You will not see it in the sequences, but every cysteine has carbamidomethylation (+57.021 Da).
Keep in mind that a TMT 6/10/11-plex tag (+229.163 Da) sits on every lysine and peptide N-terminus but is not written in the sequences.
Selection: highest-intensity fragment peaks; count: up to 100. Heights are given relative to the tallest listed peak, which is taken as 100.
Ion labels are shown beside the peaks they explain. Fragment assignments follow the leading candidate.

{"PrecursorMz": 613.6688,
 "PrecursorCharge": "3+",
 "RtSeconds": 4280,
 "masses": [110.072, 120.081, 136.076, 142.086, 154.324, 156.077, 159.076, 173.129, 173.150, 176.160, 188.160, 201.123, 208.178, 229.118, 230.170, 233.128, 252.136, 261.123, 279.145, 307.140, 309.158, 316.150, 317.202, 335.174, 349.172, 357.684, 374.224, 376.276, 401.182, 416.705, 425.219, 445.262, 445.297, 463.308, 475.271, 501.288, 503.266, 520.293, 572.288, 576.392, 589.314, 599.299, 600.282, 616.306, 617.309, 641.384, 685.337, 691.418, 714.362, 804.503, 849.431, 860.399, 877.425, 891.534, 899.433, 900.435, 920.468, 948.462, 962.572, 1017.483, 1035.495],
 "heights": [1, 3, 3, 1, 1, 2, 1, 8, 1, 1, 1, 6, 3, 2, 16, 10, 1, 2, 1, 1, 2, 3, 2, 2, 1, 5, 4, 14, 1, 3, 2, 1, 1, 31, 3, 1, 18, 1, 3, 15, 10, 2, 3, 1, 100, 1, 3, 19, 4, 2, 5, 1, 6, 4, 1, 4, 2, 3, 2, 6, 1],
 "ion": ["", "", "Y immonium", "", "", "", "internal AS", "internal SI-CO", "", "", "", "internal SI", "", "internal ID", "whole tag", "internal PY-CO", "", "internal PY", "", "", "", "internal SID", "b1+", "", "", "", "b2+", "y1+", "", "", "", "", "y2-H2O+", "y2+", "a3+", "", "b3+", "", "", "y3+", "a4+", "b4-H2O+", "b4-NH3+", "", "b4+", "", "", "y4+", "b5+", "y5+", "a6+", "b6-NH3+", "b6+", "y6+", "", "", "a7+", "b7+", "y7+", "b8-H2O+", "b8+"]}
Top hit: SGENPYASIDISK
Estimated confidence: 0.99
Molecular formula: C75[13C]8H133N17[15N]2O27; Error: +1.0 ppm; Bond coverage: 12 of 12; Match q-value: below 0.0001; Source protein: Angiotensin-converting enzyme 2 (ACE2, Q9BYF1); Protein's organism: Homo sapiens; Precursor neutral mass: 1837.985 Da; Order not fixed by the main ion series: none

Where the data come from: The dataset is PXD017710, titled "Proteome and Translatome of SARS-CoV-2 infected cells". The material is from Homo sapiens. Sample conditions: run type: fraction series; material: cells; fraction: 3. Cleavage enzyme: trypsin. Precursors were fragmented using HCD; instrument: Q Exactive HF.